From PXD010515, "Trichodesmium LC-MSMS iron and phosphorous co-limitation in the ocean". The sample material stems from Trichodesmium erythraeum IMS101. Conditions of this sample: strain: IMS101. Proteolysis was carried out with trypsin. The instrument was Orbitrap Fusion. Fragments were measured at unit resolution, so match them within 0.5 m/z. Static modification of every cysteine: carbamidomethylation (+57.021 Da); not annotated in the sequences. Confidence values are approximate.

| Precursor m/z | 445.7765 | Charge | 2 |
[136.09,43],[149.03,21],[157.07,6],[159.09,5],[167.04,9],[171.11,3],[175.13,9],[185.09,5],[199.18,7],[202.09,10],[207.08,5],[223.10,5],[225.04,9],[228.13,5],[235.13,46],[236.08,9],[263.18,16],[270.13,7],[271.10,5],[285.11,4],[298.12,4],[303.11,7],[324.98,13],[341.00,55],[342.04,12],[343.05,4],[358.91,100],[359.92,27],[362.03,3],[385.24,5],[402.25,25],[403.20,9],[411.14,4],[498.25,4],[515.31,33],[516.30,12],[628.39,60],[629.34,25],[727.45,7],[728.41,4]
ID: YVIIGGLR, 0.99
PTMs: none
Molecular formula: C42H71N11O10
Error: -0.1 ppm
Bond coverage: 5 of 7
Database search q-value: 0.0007
Taxon: Trichodesmium erythraeum
Order taken from the database: G5-L7
Peak labels:
ion	m/z
y1-H2O	157.07
y1	175.13
y4 2+	202.09
a2	235.13
b2	263.18
y2-H2O	270.13
y4-NH3	385.24
y4	402.25
y4 isotope	403.20
y5-NH3	498.25
y5	515.31
y5 isotope	516.30
y6	628.39
y6 isotope	629.34
y7	727.45
y7 isotope	728.41